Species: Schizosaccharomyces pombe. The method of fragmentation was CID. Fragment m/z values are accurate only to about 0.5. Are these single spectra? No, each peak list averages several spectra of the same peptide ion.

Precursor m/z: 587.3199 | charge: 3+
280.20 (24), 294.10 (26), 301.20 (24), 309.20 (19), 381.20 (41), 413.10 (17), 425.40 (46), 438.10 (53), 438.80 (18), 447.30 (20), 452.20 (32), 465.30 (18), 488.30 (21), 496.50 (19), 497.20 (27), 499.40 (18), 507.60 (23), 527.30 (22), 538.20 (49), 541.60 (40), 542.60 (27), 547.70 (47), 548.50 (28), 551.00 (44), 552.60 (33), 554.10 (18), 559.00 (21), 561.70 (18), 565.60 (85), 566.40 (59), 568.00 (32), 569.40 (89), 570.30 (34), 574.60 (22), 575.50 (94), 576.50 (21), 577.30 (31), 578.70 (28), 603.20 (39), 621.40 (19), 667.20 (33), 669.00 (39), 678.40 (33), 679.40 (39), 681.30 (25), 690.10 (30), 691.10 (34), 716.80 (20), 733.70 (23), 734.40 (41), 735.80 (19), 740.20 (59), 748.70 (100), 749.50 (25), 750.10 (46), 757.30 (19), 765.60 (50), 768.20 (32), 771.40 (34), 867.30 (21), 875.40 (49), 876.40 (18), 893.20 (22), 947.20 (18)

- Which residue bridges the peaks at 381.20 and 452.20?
  The distance between the peaks is 71.00, which fits the residue mass of alanine (A), 71.04.

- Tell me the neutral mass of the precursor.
  Mass (neutral) 1758.938 Da, computed as (m/z − 1.00728) × 3.

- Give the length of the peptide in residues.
  Residues: 15.

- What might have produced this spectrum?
  FVC(cam)FLTVNTLLASFK
Chance of being right: 99%

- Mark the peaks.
  y2 294.10
y3 381.20
y4 452.20
y6 678.40
y8++ 447.30
y9++ 497.20
y10++ 547.70
y13++ 757.30
b4 554.10
b5 667.20
b6 768.20
b7 867.30

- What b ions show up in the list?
  b4, b5, b6 and b7.